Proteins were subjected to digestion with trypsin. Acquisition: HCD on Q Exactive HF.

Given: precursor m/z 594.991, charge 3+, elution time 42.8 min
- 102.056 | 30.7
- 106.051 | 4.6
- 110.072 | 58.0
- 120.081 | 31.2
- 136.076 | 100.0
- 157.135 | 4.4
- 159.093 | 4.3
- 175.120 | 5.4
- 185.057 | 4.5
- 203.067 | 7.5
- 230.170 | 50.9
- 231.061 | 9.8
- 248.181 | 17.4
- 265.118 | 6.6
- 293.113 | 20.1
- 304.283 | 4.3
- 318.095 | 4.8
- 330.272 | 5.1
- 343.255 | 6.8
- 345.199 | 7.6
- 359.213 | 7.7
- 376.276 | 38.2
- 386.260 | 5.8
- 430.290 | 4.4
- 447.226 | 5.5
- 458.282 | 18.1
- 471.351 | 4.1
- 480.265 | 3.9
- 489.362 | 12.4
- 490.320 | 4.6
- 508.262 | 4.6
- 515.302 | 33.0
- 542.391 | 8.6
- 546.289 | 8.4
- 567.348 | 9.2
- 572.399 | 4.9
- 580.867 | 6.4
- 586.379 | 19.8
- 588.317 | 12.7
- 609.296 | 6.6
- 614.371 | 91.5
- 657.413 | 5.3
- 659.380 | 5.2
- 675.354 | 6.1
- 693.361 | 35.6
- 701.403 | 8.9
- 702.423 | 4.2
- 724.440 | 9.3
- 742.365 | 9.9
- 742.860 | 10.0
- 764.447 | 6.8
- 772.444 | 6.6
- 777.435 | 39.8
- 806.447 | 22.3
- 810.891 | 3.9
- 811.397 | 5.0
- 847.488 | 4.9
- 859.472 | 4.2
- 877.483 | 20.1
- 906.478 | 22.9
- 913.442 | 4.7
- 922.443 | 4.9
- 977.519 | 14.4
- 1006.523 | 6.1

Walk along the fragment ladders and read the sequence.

The precursor m/z of 594.991 at charge 3+ translates to a neutral mass of 1781.951 Da.

The y series goes from the C-terminus, and its starting value is water plus a proton (19.018):
y1 106.051: +87.033 = S
y 693.361: +587.310 = an open gap
y 806.447: +113.086 = L/I
y 877.483: +71.036 = A
y 1006.523: +129.040 = E
Last y -> MH+ (whole peptide): 776.44 = an open gap

Beginning at a proton (1.007), read the b ions from the N-terminus:
b1 359.213: +358.206 = E with the terminal +229.16
b2 458.282: +99.069 = V
b3 515.302: +57.020 = G
b4 614.371: +99.069 = V
b5 777.435: +163.064 = Y
b6 906.478: +129.043 = E
b7 977.519: +71.041 = A

That gives [TMT6plex]-EVGVYEAL<587.310>S; these steps do not settle the rest. Mass does not tell L from I, so L stands for either.

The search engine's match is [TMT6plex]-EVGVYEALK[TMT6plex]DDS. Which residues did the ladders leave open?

K[TMT6plex]DD weighs 587.312, for the gap of 587.310.
The peptide's calculated mass is 1781.945 Da.

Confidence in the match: 99%
Peak labels:
106.05	y1 +S
693.36	y4 +K[TMT6plex]DD
806.45	y5 +L
877.48	y6 +A
1006.52	y7 +E
359.21	b1 +[TMT6plex]-E
458.28	b2 +V
515.30	b3 +G
614.37	b4 +V
777.44	b5 +Y
906.48	b6 +E
977.52	b7 +A
203.07	y2-H2O
318.10	y3-H2O
675.35	y4-H2O
859.47	y6-H2O
430.29	a2
586.38	a4
231.06	internal DD
265.12	internal YE-CO
293.11	internal YE
471.35	internal LK[TMT6plex]
588.32	internal K[TMT6plex]DD
657.41	internal ALK[TMT6plex]D
701.40	internal LK[TMT6plex]DD
102.06	immonium E
136.08	immonium Y
230.17	intact tag